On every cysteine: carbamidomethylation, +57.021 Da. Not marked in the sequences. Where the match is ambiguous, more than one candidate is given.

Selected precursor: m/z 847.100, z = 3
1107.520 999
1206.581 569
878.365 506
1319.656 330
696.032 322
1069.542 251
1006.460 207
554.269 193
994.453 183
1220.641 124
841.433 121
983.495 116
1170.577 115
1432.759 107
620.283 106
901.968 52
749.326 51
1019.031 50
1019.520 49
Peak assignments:
  620.283 y6
  749.326 y7
  878.365 y8
  1006.460 y9
  1107.520 y10
  1206.581 y11
  1319.656 y12
  901.968 y17++
  983.495 y18++
  1019.031 y19++
  1069.542 y20++
  1170.577 y22++
  994.453 b10
  554.269 b11++
  1220.641 b12
  1432.759 b14
  841.433 precursor-NH3+++
ID: KAAMTAYGAELILVTKEEGMEGAR [99%]
Modified residues: none | Formula: C109H183N29O36S2 | Theoretical neutral mass: 2538.2822 Da | Bonds covered: 14 of 23 | Species: Pseudomonas putida | Stretches of unproven order: K1-A2, A3-M4, G8-E10, G19-R24

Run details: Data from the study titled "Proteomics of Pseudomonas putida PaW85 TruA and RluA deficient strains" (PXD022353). Species of origin: Pseudomonas putida KT2440. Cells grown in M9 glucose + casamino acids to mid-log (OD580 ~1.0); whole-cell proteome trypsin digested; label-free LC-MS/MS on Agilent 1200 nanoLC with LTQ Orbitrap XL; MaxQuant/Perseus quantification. Sample conditions: strain: PaW85 (KT2440 isogenic); material: whole cells; genotype: wild type; medium: M9 glucose + casamino acids; time: mid-log phase. Enzyme: trypsin. Instrument | LTQ Orbitrap XL.